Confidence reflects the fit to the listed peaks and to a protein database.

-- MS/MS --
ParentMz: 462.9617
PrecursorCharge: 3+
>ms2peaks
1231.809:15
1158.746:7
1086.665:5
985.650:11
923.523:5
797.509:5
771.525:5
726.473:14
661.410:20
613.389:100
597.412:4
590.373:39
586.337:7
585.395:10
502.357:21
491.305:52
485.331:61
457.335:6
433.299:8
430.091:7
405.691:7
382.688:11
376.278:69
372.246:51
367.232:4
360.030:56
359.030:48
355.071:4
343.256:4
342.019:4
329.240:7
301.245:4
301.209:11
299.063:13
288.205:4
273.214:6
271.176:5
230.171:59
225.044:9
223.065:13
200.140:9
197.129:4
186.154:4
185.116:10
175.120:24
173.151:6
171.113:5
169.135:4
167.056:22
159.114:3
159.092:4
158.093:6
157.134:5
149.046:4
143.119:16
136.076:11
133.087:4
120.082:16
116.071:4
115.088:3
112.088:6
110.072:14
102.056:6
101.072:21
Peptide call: (+229.16)-AALQLAVDK(+229.16), 99%
Calculated monoisotopic mass: 1385.8648 Da; Mass error: -1.1 ppm; From protein: Aerobic-type carbon monoxide dehydrogenase homolog, large subunit (coxL2, Q0KDS2); Position in protein: 592-600; Protein's organism: Cupriavidus necator; Observed mass: 1385.863 Da
Assigned peaks: Q immonium 101.072 | internal AV-CO 143.119 | internal AV 171.113 | intact tag 230.171 | a1 273.214 | b1 301.209 | b2 372.246 | y1 376.278 | a3 457.335 | b3 485.331 | y2 491.305 | a4 585.395 | y3 590.373 | b4 613.389 | y4 661.410 | b5 726.473 | b6 797.509

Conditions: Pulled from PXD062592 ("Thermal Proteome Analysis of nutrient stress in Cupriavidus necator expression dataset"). The sample derives from Cupriavidus necator H16. Sample details: strain: H16; material: cells. Peptides were produced with trypsin as the protease. MS used: Q Exactive. Where isotope peaks gave a fragment's charge, it was converted to its singly charged m/z.